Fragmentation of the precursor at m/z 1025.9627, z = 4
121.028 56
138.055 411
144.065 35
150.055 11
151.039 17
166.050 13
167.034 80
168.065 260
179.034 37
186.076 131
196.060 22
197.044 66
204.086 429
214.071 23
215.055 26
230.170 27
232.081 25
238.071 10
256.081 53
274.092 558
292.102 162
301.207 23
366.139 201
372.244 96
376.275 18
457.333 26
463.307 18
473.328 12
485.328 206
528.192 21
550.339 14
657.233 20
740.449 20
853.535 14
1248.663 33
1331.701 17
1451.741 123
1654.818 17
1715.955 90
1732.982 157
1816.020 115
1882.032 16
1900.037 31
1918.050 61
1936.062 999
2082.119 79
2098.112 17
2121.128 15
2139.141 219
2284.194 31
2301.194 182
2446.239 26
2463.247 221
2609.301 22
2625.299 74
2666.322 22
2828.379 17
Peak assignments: y_1 = 376.275 | y_2 = 463.307 | y_3 = 550.339 | y_10 = 1248.663 | b_1 = 301.207 | b_2 = 372.244 | b_3 = 485.328 | b_6 = 740.449 | b_7 = 853.535 | a_3 = 457.333 | HexNAc fragment = 138.055 | HexNAc fragment = 144.065 | HexNAc-2H2O = 168.065 | HexNAc-H2O = 186.076 | HexNAc = 204.086 | NeuAc-H2O = 274.092 | NeuAc = 292.102 | HexHexNAc = 366.139 | Hex2HexNAc = 528.192 | HexHexNAcNeuAc = 657.233 | Y0 = 1732.982 | Y1 = 1936.062 | Y1+Fuc = 2082.119 | Y2 = 2139.141 | Y3 = 2301.194 | Y4 = 2463.247 | Y5 = 2625.299 | cleaved tag = 230.170
Rank 1: [TMT6plex]-AAIPSALDTNSSK[TMT6plex] carrying about 2368 Da of N-glycan of unsettled composition, 0.90

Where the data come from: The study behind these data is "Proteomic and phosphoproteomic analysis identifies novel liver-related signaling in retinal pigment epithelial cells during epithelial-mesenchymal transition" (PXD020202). The sample comes from Homo sapiens. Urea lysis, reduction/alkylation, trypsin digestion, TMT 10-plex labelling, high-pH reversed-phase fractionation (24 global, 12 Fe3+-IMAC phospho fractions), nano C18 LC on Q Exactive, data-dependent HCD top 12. Conditions of this sample: strain: hiPSC-derived retinal pigment epithelium (from IMR-90 fibroblast iPSCs); material: cells. The protease here was trypsin. Instrument used: Q Exactive. Charge deconvolution was applied to those fragments whose charge was readable.